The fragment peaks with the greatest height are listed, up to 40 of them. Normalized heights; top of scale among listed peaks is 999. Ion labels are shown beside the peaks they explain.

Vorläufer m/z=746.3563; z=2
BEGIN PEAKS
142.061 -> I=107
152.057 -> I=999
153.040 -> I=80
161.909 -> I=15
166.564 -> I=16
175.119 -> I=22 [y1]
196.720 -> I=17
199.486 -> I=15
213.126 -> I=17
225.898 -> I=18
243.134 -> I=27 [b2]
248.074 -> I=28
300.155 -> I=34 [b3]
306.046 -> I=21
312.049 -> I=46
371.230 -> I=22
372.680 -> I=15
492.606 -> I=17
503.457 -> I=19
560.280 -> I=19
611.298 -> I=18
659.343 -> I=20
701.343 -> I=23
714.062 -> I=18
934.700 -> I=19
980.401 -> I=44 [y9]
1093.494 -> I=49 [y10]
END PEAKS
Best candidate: IEGVLGC(cam)C(cam)ASGNVR
Confidence: 0.90
Modifications: carbamidomethylation on C7 and carbamidomethylation on C8
Monoisotopic mass: 1490.6970 Da
Precursor mass error: +0.7 ppm
Explained intensity: 10%
Bond coverage: 5 of 13
Source protein: Protein transport protein SEC23 (sec-23, Q9U2Z1)
Species: Caenorhabditis elegans
Observed mass: 1490.698 Da
Order not shown by the fragments: I1-E2, G6-V13

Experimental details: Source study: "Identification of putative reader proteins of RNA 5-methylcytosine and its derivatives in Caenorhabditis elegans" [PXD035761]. The sample is from Caenorhabditis elegans. The protein sample was treated with trypsin for digestion. The spectra were recorded on Q Exactive. Multiply charged fragments may be listed at their singly charged m/z, since the data were charge-deconvoluted.